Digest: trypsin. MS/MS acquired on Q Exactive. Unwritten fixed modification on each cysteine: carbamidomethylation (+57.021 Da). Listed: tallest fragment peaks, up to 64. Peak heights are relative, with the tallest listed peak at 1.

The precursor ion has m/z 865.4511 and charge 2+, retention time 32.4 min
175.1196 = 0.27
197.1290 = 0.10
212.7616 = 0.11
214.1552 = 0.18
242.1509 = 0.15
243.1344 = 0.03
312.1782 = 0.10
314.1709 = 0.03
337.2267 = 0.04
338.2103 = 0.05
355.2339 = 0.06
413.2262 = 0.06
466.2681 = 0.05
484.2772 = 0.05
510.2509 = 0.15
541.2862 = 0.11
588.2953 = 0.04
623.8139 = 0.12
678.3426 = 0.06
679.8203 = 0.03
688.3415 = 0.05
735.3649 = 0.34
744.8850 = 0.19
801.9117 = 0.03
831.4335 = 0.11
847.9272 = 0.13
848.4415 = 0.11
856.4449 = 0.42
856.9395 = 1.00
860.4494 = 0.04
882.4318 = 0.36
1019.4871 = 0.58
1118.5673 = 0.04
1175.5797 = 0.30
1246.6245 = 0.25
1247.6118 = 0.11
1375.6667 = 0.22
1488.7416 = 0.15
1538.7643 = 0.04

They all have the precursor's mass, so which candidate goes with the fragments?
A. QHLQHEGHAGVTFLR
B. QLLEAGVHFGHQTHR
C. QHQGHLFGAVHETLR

Option B: QLLEAGVHFGHQTHR.

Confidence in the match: 0.99
Fragment ions: y1+ 175.1196, y2+ 312.1782, y3+ 413.2262, y4+ 541.2862, y5+ 678.3426, y6+ 735.3649, y7+ 882.4318, y8+ 1019.4871, y8++ 510.2509, y9+ 1118.5673, y10+ 1175.5797, y10++ 588.2953, y11+ 1246.6245, y11++ 623.8139, y12+ 1375.6667, y12++ 688.3415, y13+ 1488.7416, y13++ 744.8850, b2+ 242.1509, b3+ 355.2339, b4+ 484.2772, y12-NH3++ 679.8203, b3-H2O+ 337.2267, b3-NH3+ 338.2103, b4-H2O+ 466.2681, b8-NH3+ 831.4335, b14-NH3+ 1538.7643, a2+ 214.1552, precursor-H2O++ 856.4449, precursor-NH3++ 856.9395, internal LE 243.1344, internal LEA 314.1709